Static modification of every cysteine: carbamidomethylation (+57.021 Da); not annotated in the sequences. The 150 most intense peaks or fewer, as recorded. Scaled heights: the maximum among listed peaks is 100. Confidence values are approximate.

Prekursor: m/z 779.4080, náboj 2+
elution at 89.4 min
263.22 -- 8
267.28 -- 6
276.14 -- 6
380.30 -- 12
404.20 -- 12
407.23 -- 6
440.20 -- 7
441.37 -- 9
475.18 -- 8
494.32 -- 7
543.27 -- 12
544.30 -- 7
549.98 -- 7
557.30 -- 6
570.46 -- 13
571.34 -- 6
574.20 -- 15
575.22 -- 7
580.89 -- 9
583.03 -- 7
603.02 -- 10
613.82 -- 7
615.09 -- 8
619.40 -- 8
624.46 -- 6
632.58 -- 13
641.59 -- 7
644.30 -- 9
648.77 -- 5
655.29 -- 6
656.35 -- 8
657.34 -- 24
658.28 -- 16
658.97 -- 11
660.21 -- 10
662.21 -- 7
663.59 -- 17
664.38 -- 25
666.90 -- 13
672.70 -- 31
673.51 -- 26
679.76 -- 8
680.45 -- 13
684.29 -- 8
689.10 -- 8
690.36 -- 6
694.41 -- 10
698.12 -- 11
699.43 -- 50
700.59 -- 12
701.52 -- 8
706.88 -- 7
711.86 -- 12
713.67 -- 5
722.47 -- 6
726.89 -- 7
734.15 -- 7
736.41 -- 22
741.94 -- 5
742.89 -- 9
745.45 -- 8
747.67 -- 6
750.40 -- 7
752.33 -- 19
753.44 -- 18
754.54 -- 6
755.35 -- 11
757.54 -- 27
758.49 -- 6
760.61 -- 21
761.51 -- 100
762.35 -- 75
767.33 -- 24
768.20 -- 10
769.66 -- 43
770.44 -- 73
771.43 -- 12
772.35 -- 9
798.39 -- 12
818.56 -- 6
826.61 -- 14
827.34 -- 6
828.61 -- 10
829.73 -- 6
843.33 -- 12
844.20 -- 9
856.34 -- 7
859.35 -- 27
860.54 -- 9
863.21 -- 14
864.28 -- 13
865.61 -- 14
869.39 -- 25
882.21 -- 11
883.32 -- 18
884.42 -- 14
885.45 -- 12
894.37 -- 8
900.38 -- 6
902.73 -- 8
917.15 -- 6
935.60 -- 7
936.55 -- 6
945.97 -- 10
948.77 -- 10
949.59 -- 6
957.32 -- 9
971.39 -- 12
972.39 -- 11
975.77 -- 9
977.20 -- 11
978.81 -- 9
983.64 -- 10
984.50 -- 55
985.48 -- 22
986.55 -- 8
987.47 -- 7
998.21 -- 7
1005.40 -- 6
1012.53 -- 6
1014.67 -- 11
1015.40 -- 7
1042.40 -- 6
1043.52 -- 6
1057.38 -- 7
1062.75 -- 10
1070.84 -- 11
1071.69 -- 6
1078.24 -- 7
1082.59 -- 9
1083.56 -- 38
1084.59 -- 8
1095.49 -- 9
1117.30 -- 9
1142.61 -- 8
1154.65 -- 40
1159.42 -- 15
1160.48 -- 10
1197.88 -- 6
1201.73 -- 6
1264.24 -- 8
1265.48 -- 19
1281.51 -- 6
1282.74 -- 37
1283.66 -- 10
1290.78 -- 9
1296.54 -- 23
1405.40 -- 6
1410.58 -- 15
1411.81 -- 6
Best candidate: FQQAVDAVEEFLR(+6)
Confidence: 0.99
Also possible: -
Formula: C64[13C]6H106N18O22; Calculated mass: 1556.7930 Da; Mass error: +5.4 ppm; Matched intensity: 26%; Protein's organism: Mus musculus
Assignments: 441.37 [y3]; 570.46 [y4]; 699.43 [y5]; 798.39 [y6]; 869.39 [y7]; 984.50 [y8]; 1083.56 [y9]; 1154.65 [y10]; 1282.74 [y11]; 1410.58 [y12]; 404.20 [b3]; 475.18 [b4]; 574.20 [b5]; 859.35 [b8]; 557.30 [b5-17]; 971.39 [b9-17]; 770.44 [precursor-18^2+]; 571.34 [y4 iso1]; 575.22 [b5 iso1]; 700.59 [y5 iso1]; 860.54 [b8 iso1]; 985.48 [y8 iso1]; 1084.59 [y9 iso1]; 1283.66 [y11 iso1]

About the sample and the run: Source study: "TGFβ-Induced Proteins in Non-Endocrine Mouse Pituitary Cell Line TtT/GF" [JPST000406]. This sample is of Mus musculus origin. Experimental condition: strain: TtT/GF; material: cultured cells; silac mix: vehicle (light) and SB431542 TGFβ receptor I inhibitor (heavy); fraction: fraction 3. The digestion used trypsin. Data acquired on LTQ Orbitrap. Low-resolution MS/MS; allow 0.5 m/z on fragment masses.